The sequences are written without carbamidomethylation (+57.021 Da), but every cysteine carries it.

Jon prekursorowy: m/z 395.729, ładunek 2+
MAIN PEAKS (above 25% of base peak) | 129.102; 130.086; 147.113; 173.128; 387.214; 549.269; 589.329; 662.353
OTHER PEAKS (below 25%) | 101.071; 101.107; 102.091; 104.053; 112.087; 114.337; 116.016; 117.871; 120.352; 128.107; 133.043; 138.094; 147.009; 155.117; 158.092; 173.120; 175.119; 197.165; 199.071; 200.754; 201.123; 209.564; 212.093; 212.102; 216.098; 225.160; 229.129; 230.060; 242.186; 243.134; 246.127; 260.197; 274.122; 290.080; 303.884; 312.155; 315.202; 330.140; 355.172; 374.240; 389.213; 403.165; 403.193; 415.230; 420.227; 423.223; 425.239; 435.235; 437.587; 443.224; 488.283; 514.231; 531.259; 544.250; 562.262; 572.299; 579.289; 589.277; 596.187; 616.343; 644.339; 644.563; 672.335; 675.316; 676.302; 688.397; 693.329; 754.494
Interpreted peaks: 101.11 is immonium K | 129.10 is y1-H2O | 130.09 is y1-NH3 | 147.11 is y1 | 173.13 is a2 | 201.12 is b2 | 242.19 is y2-H2O | 260.20 is y2 | 330.14 is TNN internal | 374.24 is y3 | 443.22 is TNNL internal | 488.28 is y4 | 572.30 is y5-NH3 | 589.33 is y5 | 688.40 is y6
Suggested sequence: TVTNNLK via the M+1 peak
Match confidence: 90%
Competing matches: KSSMPIK (confidence 5%)
Another sequence also explains some of the peaks.
Calculated monoisotopic mass: 788.4392 Da | Intensity explained: 42% | Residues whose order the peaks leave open: none

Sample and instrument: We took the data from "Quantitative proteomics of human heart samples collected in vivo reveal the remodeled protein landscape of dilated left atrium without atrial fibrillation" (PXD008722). Sample species: Homo sapiens. Sample conditions: material: right atrium biopsy; clinical group: mitral valve regurgitation; fraction: 10. Digest: trypsin. The peptide ions were fragmented by HCD; the mass spectrometer was Q Exactive.